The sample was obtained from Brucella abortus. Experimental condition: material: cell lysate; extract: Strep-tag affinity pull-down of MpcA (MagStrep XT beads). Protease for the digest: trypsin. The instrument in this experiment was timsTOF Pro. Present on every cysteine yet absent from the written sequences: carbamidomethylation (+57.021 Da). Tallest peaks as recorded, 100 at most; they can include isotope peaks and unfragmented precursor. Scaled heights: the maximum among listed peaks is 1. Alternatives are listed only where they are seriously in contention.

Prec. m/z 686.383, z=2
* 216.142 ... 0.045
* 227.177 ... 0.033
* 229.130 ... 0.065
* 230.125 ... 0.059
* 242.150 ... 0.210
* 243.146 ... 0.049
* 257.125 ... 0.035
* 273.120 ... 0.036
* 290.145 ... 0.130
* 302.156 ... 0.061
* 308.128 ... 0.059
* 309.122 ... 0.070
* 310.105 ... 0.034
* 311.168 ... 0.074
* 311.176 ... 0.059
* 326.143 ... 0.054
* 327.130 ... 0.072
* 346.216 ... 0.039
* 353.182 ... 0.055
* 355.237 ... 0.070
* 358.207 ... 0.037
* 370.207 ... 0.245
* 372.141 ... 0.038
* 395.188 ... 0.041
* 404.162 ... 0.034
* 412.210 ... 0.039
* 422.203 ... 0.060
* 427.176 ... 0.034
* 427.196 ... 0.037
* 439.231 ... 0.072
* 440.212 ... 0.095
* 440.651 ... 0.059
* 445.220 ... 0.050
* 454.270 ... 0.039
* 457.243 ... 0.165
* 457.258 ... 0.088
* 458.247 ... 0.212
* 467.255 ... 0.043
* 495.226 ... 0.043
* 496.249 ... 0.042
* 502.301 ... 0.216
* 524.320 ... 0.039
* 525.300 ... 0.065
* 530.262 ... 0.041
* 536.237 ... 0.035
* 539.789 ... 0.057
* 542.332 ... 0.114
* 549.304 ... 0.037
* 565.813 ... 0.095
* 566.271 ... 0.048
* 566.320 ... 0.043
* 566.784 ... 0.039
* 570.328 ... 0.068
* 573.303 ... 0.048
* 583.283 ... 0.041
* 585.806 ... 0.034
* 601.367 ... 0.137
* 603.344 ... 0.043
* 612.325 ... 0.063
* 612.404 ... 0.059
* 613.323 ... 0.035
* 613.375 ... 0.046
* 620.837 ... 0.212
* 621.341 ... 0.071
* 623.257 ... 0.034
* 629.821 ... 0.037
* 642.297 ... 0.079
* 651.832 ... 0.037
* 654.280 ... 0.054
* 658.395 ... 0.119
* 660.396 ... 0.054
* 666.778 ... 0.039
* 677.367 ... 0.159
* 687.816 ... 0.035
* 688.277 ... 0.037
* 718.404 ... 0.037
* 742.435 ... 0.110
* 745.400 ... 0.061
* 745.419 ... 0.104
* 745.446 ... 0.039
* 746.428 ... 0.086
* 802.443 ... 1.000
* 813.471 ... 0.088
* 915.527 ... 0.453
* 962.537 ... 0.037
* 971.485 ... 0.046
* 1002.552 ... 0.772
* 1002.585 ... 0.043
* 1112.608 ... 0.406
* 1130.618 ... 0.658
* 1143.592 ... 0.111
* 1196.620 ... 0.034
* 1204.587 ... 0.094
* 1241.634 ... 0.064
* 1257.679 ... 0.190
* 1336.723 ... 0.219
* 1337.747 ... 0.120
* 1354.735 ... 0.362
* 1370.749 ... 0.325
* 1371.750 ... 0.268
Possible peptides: {"IQQSLGSGVIVDR": "99%"}
Modified residues: none
Formula: C58H102N18O20
Explained intensity: 54%
Cleavages seen: 9 of 12
Neutral mass: 1370.751 Da
Residues whose order the peaks leave open: I1-Q2, I10-V11, D12-R13
Fragment annotation: 229.130 is int(QQ-28), 242.150 is b2, 257.125 is int(QQ), 273.120 is y2-17, 290.145 is y2, 353.182 is b3-17, 370.207 is b3, 439.231 is b4-18, 440.212 is b4-17, 457.243 is b4, 502.301 is y4, 542.332 is a5, 565.813 is y11^2, 566.320 is y11^2 13C, 570.328 is b5, 601.367 is y5, 620.837 is y12-18^2, 621.341 is y12-18^2 13C, 658.395 is y6, 677.367 is prec-18^2, 745.419 is y7, 746.428 is y7 13C, 802.443 is y8, 915.527 is y9, 1002.552 is y10, 1112.608 is y11-18, 1130.618 is y11, 1241.634 is y12-17